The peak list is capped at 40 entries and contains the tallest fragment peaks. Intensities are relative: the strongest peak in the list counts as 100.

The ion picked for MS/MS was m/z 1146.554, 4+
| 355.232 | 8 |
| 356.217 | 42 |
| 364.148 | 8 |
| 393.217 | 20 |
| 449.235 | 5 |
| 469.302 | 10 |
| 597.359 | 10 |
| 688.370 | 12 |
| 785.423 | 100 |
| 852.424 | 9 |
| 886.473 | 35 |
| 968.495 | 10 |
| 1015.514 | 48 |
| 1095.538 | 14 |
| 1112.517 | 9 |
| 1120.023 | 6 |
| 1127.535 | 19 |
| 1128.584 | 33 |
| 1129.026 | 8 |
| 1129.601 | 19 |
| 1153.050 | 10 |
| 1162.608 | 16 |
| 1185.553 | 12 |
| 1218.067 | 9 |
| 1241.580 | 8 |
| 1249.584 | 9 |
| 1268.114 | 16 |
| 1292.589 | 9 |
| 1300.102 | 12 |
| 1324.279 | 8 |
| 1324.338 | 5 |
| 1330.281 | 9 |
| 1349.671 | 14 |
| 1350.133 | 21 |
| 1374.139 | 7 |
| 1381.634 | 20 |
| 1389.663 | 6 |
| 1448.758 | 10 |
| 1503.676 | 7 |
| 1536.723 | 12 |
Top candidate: IELLQGPNNNKQVMELYTEDGM(+15.99)DRPFFC(+57.02)VIETPGSGNVVR
Assignment confidence: probable, 90%
Formula: C198H312N54O65S3
Calculated monoisotopic mass: 4582.1931 Da
Share of listed intensity explained: 63%
Bonds covered: 12 of 39
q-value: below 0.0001
Protein: Uncharacterized protein (PTTT1_LOCUS37588, A0A8J9X4X0)
Residues: 182-221
Taxon: Phaeodactylum tricornutum
Measured neutral mass: 4582.187 Da
Interpreted peaks: y7 = 688.370, y8 = 785.423, y8^2+ = 393.217, y9 = 886.473, y10 = 1015.514, y11 = 1128.584, y20^2+ = 1127.535, y22^2+ = 1249.584, y23^2+ = 1300.102, y24^2+ = 1381.634, b3 = 356.217, b4 = 469.302, b5 = 597.359, y20-CH4SO^2+ = 1095.538, b21-NH3^2+ = 1185.553, internal-LLQ = 355.232

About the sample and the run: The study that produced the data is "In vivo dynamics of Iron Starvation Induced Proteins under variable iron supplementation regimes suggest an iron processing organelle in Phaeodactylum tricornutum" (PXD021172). The sample was obtained from Phaeodactylum tricornutum. The peptides result from digestion with trypsin. Recorded on Q Exactive Plus.